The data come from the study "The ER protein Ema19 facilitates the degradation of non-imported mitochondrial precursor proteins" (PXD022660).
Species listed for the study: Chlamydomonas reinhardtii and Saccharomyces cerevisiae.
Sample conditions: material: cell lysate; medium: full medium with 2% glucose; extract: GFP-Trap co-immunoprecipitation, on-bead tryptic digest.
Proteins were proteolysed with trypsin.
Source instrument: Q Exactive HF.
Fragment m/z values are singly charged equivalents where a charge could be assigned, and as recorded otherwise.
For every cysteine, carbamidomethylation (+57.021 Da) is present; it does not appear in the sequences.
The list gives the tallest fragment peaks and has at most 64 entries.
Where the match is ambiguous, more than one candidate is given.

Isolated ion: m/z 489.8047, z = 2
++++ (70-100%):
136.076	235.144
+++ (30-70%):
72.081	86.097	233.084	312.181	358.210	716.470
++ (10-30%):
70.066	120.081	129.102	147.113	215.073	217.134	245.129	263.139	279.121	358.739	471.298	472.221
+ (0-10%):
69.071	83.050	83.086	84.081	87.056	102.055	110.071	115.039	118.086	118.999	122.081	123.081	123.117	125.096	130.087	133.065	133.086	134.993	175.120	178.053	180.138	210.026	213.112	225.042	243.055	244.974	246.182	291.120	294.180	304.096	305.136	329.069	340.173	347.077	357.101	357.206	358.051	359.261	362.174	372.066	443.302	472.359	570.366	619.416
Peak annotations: immonium P (70.07); immonium V (72.08); immonium K-NH3 (84.08); immonium L/I (86.10); immonium F (120.08); y1-H2O (129.10); y1-NH3 (130.09); immonium Y (136.08); y1 (147.11); a2 (235.14); b2-H2O (245.13); y2 (246.18); b2 (263.14); int. PFL (358.21); y6 2+ (358.74); int. PFLL (471.30); int. PFLLV (570.37); y5 (619.42); y6 (716.47)
Assignment: VYPFLLVK - confident
Theoretical neutral mass: 977.5950 Da; Intensity explained: 60%; Bond coverage: 4 of 7; Species: Saccharomyces cerevisiae; Observed mass: 977.595 Da; Residues whose order the peaks leave open: V1-Y2, F4-L6